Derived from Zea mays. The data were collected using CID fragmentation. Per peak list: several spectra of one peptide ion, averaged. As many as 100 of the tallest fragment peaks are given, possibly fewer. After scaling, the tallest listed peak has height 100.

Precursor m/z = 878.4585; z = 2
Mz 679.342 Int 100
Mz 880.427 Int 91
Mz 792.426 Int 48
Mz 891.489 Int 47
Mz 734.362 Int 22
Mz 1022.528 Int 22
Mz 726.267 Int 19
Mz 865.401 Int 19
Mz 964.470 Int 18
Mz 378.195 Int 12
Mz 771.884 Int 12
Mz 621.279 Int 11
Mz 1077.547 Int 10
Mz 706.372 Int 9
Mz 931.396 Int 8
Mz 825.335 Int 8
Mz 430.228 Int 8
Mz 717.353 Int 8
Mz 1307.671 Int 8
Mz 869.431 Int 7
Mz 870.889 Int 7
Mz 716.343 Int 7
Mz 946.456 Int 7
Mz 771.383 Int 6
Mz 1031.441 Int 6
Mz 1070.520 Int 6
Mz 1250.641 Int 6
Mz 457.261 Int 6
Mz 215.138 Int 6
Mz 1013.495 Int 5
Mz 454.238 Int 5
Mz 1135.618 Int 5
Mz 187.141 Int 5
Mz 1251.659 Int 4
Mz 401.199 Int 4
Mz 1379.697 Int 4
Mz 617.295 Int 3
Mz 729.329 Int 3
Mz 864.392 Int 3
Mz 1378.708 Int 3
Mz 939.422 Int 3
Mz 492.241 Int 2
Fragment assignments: 679.34 = y6 | 792.43 = y7 | 891.49 = y8 | 734.36 = b7 | 1022.53 = y9 | 865.40 = b8 | 964.47 = b9 | 378.20 = b3 | 771.88 = y14^2+ 13C | 621.28 = b6 | 1077.55 = b10 | 706.37 = a7 | 1307.67 = y12 | 869.43 = precursor-H2O^2+ | 716.34 = b7-H2O | 946.46 = b9-H2O | 771.38 = y14^2+ | 1250.64 = y11 | 215.14 = b2 | 454.24 = y4 | 1135.62 = y10 | 187.14 = a2 | 1251.66 = y11 13C | 1379.70 = y13 13C | 1378.71 = y13
Leading candidate: TLYAGDLMVLPQGQLH (confidence 99%)
Formula: C79H126N20O23S
Intensity explained: 68%
Bonds covered: 10 of 15